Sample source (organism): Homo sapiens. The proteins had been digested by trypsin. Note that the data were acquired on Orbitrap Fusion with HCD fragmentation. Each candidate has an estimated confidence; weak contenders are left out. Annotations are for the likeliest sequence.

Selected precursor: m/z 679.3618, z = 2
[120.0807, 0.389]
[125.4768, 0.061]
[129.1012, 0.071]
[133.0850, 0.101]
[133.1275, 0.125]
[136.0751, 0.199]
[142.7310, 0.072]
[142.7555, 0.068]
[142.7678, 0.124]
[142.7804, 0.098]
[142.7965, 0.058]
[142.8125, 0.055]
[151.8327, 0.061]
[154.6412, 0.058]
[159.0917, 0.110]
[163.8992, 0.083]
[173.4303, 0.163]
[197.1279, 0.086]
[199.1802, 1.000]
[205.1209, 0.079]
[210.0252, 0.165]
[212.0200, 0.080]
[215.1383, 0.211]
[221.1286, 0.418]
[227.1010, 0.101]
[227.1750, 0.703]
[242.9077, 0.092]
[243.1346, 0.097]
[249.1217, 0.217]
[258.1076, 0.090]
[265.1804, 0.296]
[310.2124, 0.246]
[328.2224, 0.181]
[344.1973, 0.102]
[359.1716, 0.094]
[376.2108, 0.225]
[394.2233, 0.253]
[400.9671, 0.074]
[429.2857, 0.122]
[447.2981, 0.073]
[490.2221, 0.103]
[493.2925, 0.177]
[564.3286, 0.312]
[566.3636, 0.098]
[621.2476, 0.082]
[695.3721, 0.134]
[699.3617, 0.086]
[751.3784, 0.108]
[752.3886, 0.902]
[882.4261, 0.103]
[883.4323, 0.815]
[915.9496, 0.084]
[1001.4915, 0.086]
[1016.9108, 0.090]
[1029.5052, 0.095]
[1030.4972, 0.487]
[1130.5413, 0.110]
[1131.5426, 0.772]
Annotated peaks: y2 at 265.18, y3 at 394.22, y4 at 493.29, y5 at 564.33, y6 at 695.37, y7 at 752.39, y8 at 883.43, y9 at 1030.50, y10 at 1131.54, b2 at 227.18, b3 at 328.22, y1-H2O at 133.13, y3-H2O at 376.21, b3-H2O at 310.21, a2 at 199.18, internal-LT-H2O at 197.13, internal-LT at 215.14, internal-TF-CO at 221.13, internal-TF at 249.12, internal-GMAV at 359.17, immonium F at 120.08
Match: LLTFMGMAVENK(+4) (prob. 0.99)
Modified residues: a SILAC label on K12
Chemical formula: C60H96[2H]4N14O17S2
Monoisotopic mass: 1356.7083 Da
Precursor error: +0.5 ppm
Backbone bonds with an ion: 9 of 11
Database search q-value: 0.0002
Protein: Eukaryotic translation initiation factor 3 subunit M (EIF3M, Q7L2H7)
Protein positions: 279-290
Species: Homo sapiens
Measured neutral mass: 1356.709 Da